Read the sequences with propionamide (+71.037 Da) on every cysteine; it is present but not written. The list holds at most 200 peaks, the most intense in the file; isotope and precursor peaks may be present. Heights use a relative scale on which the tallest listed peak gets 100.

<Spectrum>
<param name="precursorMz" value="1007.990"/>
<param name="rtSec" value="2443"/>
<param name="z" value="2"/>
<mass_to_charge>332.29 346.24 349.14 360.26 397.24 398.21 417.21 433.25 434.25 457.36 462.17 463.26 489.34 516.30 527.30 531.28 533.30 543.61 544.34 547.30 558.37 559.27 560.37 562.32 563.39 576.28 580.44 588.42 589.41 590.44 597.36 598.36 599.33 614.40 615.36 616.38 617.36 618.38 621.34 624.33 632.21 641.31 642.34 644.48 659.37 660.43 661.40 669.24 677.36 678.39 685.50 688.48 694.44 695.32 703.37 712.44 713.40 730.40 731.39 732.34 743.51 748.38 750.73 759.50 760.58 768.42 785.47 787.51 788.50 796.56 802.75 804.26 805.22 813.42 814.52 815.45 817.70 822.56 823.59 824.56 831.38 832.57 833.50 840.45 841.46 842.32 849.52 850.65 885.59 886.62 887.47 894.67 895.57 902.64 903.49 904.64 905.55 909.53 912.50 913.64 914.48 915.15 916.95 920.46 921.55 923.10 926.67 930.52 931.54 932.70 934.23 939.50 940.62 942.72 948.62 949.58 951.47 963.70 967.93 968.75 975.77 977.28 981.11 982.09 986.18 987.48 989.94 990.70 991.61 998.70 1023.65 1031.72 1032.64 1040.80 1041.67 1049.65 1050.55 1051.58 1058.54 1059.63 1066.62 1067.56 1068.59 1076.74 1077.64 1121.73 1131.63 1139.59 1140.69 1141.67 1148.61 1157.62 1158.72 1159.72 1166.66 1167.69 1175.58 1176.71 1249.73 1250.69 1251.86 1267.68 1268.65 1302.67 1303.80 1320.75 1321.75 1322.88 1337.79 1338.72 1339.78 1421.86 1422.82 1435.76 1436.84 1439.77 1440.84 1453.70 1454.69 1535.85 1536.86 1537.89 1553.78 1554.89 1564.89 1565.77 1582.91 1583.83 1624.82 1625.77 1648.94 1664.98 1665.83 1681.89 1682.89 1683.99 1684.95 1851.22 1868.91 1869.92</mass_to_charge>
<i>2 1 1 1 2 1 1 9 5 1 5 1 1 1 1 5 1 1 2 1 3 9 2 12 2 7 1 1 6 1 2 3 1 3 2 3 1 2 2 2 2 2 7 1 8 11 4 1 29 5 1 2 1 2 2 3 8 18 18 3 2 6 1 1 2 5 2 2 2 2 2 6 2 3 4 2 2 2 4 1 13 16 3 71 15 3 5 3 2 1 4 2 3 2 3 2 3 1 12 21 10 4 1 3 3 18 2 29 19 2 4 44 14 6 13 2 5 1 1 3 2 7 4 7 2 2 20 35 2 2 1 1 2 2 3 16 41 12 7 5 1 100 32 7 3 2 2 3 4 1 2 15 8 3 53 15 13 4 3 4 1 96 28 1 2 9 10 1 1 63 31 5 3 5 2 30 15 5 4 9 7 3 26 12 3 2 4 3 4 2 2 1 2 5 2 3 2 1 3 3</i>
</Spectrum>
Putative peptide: LGYGANTATVQVYDETGQK 99%
Modifications: none; Explained intensity: 69%; Backbone bonds with an ion: 16 of 18; Neutral mass: 2013.965 Da; Order not fixed by the main ion series: Y13-D14, G17-Q18
Marked peaks: [(433.25, "y4"), (562.32, "y5"), (840.45, "y7"), (939.50, "y8"), (1067.56, "y9"), (1166.66, "y10"), (1267.68, "y11"), (1338.72, "y12"), (1439.77, "y13"), (1553.78, "y14"), (1624.82, "y15"), (1681.89, "y16"), (923.10, "y17^2"), (951.47, "y18^2"), (576.28, "b6"), (748.38, "b8"), (849.52, "b9"), (948.62, "b10"), (1076.74, "b11"), (1175.58, "b12"), (1453.70, "b14"), (1582.91, "b15"), (1683.99, "b16"), (1868.91, "b18"), (921.55, "y8-H2O"), (1050.55, "y9-NH3"), (1249.73, "y11-H2O"), (1250.69, "y11-NH3"), (1535.85, "y14-H2O"), (558.37, "b6-H2O"), (559.27, "b6-NH3"), (730.40, "b8-H2O"), (831.38, "b9-H2O"), (930.52, "b10-H2O"), (1058.54, "b11-H2O"), (1157.62, "b12-H2O"), (1321.75, "b13-NH3"), (1435.76, "b14-H2O"), (1665.83, "b16-H2O"), (659.37, "b7-H2O or y6-H2O"), (660.43, "b7-NH3 or y6-NH3"), (677.36, "y6 or b7"), (832.57, "y16-H2O^2 or b9-NH3"), (1320.75, "b13-H2O or y12-H2O"), (560.37, "b6-NH3 isotope"), (563.39, "y5 isotope"), (850.65, "b9 isotope"), (940.62, "y8 isotope"), (949.58, "b10 isotope"), (1051.58, "y9-NH3 isotope"), (1068.59, "y9 isotope"), (1077.64, "b11 isotope"), (1158.72, "b12-H2O isotope"), (1167.69, "y10 isotope"), (1176.71, "b12 isotope"), (1251.86, "y11-NH3 isotope"), (1268.65, "y11 isotope"), (1322.88, "b13-NH3 isotope"), (1339.78, "y12 isotope"), (1436.84, "b14-H2O isotope"), (1440.84, "y13 isotope"), (1454.69, "b14 isotope"), (1554.89, "y14 isotope"), (1583.83, "b15 isotope"), (1625.77, "y15 isotope"), (1682.89, "y16 isotope"), (1684.95, "b16 isotope"), (1869.92, "b18 isotope")]

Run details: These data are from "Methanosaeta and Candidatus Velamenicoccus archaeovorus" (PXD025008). Experimental condition: run type: fraction series; organism: Methanosaeta and Candidatus Velamenicoccus archaeovorus (enrichment culture); material: cells; medium: methanogenic medium with limonene as carbon source; extract: 10 000 S pellet (10kS cells); fraction: gel slice 02. The digest was prepared with trypsin. Fragment spectra were generated by CID and measured on LTQ Orbitrap Velos. The fragment scans are low resolution (about ±0.5 m/z).